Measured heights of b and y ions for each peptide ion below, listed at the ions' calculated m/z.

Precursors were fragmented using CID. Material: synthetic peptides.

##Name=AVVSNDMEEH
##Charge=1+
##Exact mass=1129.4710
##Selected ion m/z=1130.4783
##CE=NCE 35
   Ion m/z norm. int.        Ion
   357.213          1         b4
   414.162         10         y3
   471.256          5         b5
   545.202         38         y4
   586.283          7         b6
   660.229         24         y5
   717.324          7         b7
   774.272         25         y6
   846.366         26         b8
   861.304        100         y7
   960.373         77         y8
   975.409         56         b9
  1059.441          1         y9
$$$$

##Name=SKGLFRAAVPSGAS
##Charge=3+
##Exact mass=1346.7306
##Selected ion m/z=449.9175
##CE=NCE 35
   Ion m/z norm. int.        Ion
   137.081          1       b3^2
   177.087          1         y2
   216.134          6         b2
   234.108          1         y3
   267.158          1       b5^2
   273.156          1         b3
   321.140          1         y4
   345.208          1       b6^2
   380.727          1       b7^2
   386.240          1         b4
   416.245          2       b8^2
   418.193          5         y5
   465.780         20       b9^2
   514.306          1      b10^2
   517.262          1         y6
   533.308          1         b5
   538.298          1      y11^2
   557.822         19      b11^2
   566.809          1      y12^2
   586.333         25      b12^2
   588.299          1         y7
   621.851        100      b13^2
   630.857          1      y13^2
   659.336          1         y8
   760.446          1         b7
   831.484          1         b8
   930.552          1         b9
  1027.605          1        b10
  1260.706          1        y13
$$$$

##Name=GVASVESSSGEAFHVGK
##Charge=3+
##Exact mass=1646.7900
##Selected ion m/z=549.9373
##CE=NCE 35
   Ion m/z norm. int.        Ion
   157.097          2         b2
   204.134          1         y2
   228.134          3         b3
   294.169          1       y5^2
   303.203          1         y3
   315.166          2         b4
   329.687          1       y6^2
   394.208          1       y7^2
   414.235          3         b5
   440.262          2         y4
   509.751          3      y10^2
   543.277          1         b6
   553.267          1      y11^2
   587.330          1         y5
   617.789         21      y12^2
   630.309          2         b7
   658.367          2         y6
   667.323         12      y13^2
   673.305          1      b14^2
   710.839         30      y14^2
   722.839          1      b15^2
   746.357        100      y15^2
   751.350          3      b16^2
   787.410          1         y7
   795.892          1      y16^2
   804.373          1         b9
   844.431          1         y8
   861.395          1        b10
   931.463          1         y9
   990.437          1        b11
  1018.495          1        y10
  1061.475          1        b12
  1105.527          1        y11
  1208.543          1        b13
  1234.570          1        y12
  1345.602          1        b14
$$$$

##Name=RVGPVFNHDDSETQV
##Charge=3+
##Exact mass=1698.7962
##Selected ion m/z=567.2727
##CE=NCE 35
   Ion m/z norm. int.        Ion
   246.145          6         y2
   255.163          1       b5^2
   256.177          1         b2
   313.198          1         b3
   328.698          1       b6^2
   347.193          5         y3
   410.251          1         b4
   454.248          3       b8^2
   476.235          5         y4
   509.319         26         b5
   511.762          3       b9^2
   522.715         59       y9^2
   569.275          1      b10^2
   596.249          1      y10^2
   612.791          4      b11^2
   645.784          1      y11^2
   656.388          3         b6
   677.313         83      b12^2
   678.294         13         y6
   694.310          1      y12^2
   727.837         34      b13^2
   770.431          3         b7
   772.355          1      y14^2
   791.866        100      b14^2
   793.321         17         y7
   907.490          3         b8
   930.380          1         y8
  1022.517          1         b9
  1044.423          1         y9
$$$$

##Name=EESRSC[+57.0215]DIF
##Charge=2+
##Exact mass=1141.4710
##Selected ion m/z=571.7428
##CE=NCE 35
   Ion m/z norm. int.        Ion
   166.086         14         y1
   259.092          3         b2
   279.170         17         y2
   295.132          1       b5^2
   346.124          1         b3
   375.148          1       b6^2
   394.197          3         y3
   399.184          1       y6^2
   432.661          9       b7^2
   489.203        100       b8^2
   502.226          4         b4
   507.221          2       y8^2
   554.228         24         y4
   589.258          2         b5
   641.260          4         y5
   749.288          5         b6
   797.361          2         y6
   864.315         27         b7
   884.393         11         y7
   977.399         37         b8
  1013.436          1         y8
$$$$

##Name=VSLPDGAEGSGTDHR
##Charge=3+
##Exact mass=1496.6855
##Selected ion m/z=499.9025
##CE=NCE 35
   Ion m/z norm. int.        Ion
   156.593          1       y2^2
   175.119          1         y1
   187.108          8         b2
   214.106          1       y3^2
   264.630          1       y4^2
   293.141          1       y5^2
   300.192          4         b3
   312.178          5         y2
   336.657          1       y6^2
   365.167          1       y7^2
   397.245          1         b4
   427.205          1         y3
   465.207          1       y9^2
   493.718          2      y10^2
   512.271          1         b5
   528.253          1         y4
   551.231          2      y11^2
   569.293          1         b6
   585.274          1         y5
   640.330          1         b7
   656.300        100      y13^2
   662.294          1      b14^2
   672.306          1         y6
   699.816         54      y14^2
   729.327          1         y7
   769.373          1         b8
   826.394          1         b9
   858.370          1         y8
   913.426          1        b10
   929.407          1         y9
   970.448          1        b11
   986.429          1        y10
  1071.495          1        b12
  1101.456          1        y11
  1186.522          1        b13
  1198.508          1        y12
$$$$

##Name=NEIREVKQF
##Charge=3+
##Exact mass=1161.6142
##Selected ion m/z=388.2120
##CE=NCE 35
   Ion m/z norm. int.        Ion
   166.086          9         y1
   211.624          1       y3^2
   244.093         19         b2
   257.143          2       b4^2
   261.158          2       y4^2
   294.145          3         y2
   321.664          2       b5^2
   325.679          5       y5^2
   357.177         13         b3
   371.198         20       b6^2
   403.730         21       y6^2
   422.240         10         y3
   435.246          1       b7^2
   460.272        100       y7^2
   499.275          5       b8^2
   513.278          1         b4
   521.308          3         y4
   524.793         23       y8^2
   642.321          1         b5
   650.351          1         y5
   869.484          1         b7
$$$$

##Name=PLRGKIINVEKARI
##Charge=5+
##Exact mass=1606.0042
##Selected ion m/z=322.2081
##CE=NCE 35
   Ion m/z norm. int.        Ion
   132.102          1         y1
   180.124          2       y3^2
   184.126          1       b3^2
   184.792          1       b5^3
   206.131          1       y5^3
   211.144          2         b2
   212.637          1       b4^2
   222.487          1       b6^3
   239.154          1       y6^3
   244.171          5       y4^2
   260.181          3       b7^3
   276.684          3       b5^2
   277.168          2       y7^3
   288.203          5         y2
   298.196          2       b8^3
   308.692         14       y5^2
   314.863          2       y8^3
   331.219          2       b9^3
   333.227          4       b6^2
   352.557          2       y9^3
   358.227         11       y6^2
   359.240         27         y3
   367.245          4         b3
   374.233        100      b10^3
   389.769          6       b7^2
   395.256          1      y10^3
   414.263          1      y11^3
   415.248         19       y7^2
   416.931          4      b11^3
   424.267          2         b4
   440.610          1      b12^3
   446.790          5       b8^2
   466.296          5      y12^3
   471.790          8       y8^2
   487.335          6         y4
   496.324          8       b9^2
   528.332          1       y9^2
   552.362          2         b5
   560.846          3      b10^2
   616.378          2         y5
   620.890          1      y11^2
   665.446          1         b6
   715.446          1         y6
   778.530          1         b7
   892.573          1         b8
$$$$

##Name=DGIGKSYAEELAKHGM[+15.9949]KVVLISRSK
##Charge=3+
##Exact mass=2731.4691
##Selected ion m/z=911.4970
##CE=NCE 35
   Ion m/z norm. int.        Ion
   286.140          2         b3
   343.161          6         b4
   352.227          1       y6^2
   361.179          2       b7^2
   390.246          5         y3
   451.295          2       y8^2
   461.219          3       b9^2
   471.256          7         b5
   477.278         11         y4
   515.343          3       y9^2
   558.288         11         b6
   582.283          3      b11^2
   588.860          3      y10^2
   590.362         13         y5
   617.371          5      y11^2
   617.801          5      b12^2
   681.849          4      b13^2
   685.900         26      y12^2
   703.446         20         y6
   721.352         13         b7
   749.948         15      y13^2
   750.378         15      b14^2
   778.889          8      b15^2
   785.466         13      y14^2
   792.389         10         b8
   802.515         34         y7
   842.009         26      y15^2
   901.583         39         y8
   921.431          9         b9
   965.988          9      b18^2
   971.051         16      y17^2
  1006.570         35      y18^2
  1015.522         17      b19^2
  1029.678         16         y9
  1050.474         11        b10
  1072.064          7      b20^2
  1088.101         29      y19^2
  1128.606         18      b21^2
  1131.617        100      y20^2
  1163.558         14        b11
  1172.122          7      b22^2
  1176.713          5        y10
  1195.665         15      y21^2
  1224.176         41      y22^2
  1233.735         17        y11
  1234.595         15        b12
  1280.718          2      y23^2
  1293.689         10      b24^2
  1362.690         12        b13
  1370.794         11        y12
  1498.889          1        y13
  1499.749          2        b14
  1556.770          1        b15
  1569.926          1        y14
  1683.010          1        y15
$$$$

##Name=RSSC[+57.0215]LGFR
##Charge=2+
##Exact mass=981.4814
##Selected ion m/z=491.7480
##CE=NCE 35
   Ion m/z norm. int.        Ion
   175.119         62         y1
   244.140         12         b2
   246.105          3       b4^2
   246.650          3       y4^2
   302.647          9       b5^2
   322.187         16         y2
   331.158         11       b6^2
   331.172         11         b3
   370.181          6       y6^2
   379.209         23         y3
   404.692         17       b7^2
   413.697         27       y7^2
   491.203          1         b4
   492.293          1         y4
   604.287         51         b5
   652.324         16         y5
   661.309         63         b6
   739.356         37         y6
   808.377        100         b7
   826.388         88         y7
$$$$

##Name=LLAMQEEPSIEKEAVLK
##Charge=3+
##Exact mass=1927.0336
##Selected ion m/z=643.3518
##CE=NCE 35
   Ion m/z norm. int.        Ion
   227.175          6         b2
   260.197          1         y2
   280.176          1       y5^2
   298.213          3         b3
   344.224          1       y6^2
   359.265          1         y3
   429.253          2         b4
   430.302          1         y4
   465.287          1       y8^2
   557.312          7         b5
   557.329          7      y10^2
   559.345          2         y5
   621.851         11      y11^2
   685.355          1      b12^2
   686.354         12         b6
   686.372         12      y12^2
   687.440          3         y6
   750.401         16      y13^2
   785.395          2      b14^2
   815.921         15      y14^2
   816.483         15         y7
   851.440        100      y15^2
   891.471          2      b16^2
   907.982          4      y16^2
   912.450          1         b8
   929.567          1         y8
   999.482          1         b9
  1016.599          1         y9
  1112.566          1        b10
  1113.651          1        y10
  1241.608          1        b11
  1242.694          1        y11
  1371.737          1        y12
$$$$

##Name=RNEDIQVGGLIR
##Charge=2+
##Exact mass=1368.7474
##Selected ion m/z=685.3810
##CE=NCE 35
   Ion m/z norm. int.        Ion
   271.151          5         b2
   288.203          1         y2
   378.685          1       b6^2
   400.194          9         b3
   401.287          3         y3
   428.220          1       b7^2
   428.274          1       y8^2
   458.309          2         y4
   485.241          1       b9^2
   515.221         84         b4
   515.330         84         y5
   541.783          1      b10^2
   550.309          1      y10^2
   598.325          1      b11^2
   614.398          5         y6
   628.305          4         b5
   742.457          6         y7
   756.363          7         b6
   855.432        100         b7
   855.541        100         y8
   912.453          3         b8
   969.475          9         b9
   970.568         19         y9
  1082.559         12        b10
  1099.611          4        y10
  1195.643         12        b11
  1213.654         11        y11
$$$$

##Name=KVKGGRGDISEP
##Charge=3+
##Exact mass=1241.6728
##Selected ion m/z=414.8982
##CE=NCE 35
   Ion m/z norm. int.        Ion
   116.071          1         y1
   207.147          1       b4^2
   228.171          1         b2
   245.113          1         y2
   313.708          1       b6^2
   332.145          1         y3
   342.219          1       b7^2
   356.266          1         b3
   387.193          1       y7^2
   399.733          2       b8^2
   444.215          1       y9^2
   445.229          1         y4
   456.275          3       b9^2
   470.309          1         b5
   499.791         10      b10^2
   508.262          1      y10^2
   557.796          1      y11^2
   560.256          1         y5
   564.312        100      b11^2
   617.278          1         y6
   626.410          1         b6
   683.431          1         b7
   773.379          1         y7
   798.458          1         b8
   887.422          1         y9
   911.542          1         b9
   998.574          1        b10
$$$$

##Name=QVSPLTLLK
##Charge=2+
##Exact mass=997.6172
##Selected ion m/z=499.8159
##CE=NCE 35
   Ion m/z norm. int.        Ion
   147.113          6         y1
   228.134         14         b2
   260.197         17         y2
   294.210          1       y5^2
   315.166          3         b3
   342.736        100       y6^2
   373.281         33         y3
   386.252         78       y7^2
   412.219          1         b4
   474.329         32         y4
   525.303          1         b5
   587.413          8         y5
   626.351          2         b6
   684.465         47         y6
   739.435          1         b7
   771.497         61         y7
   852.519          3         b8
   870.566          4         y8
$$$$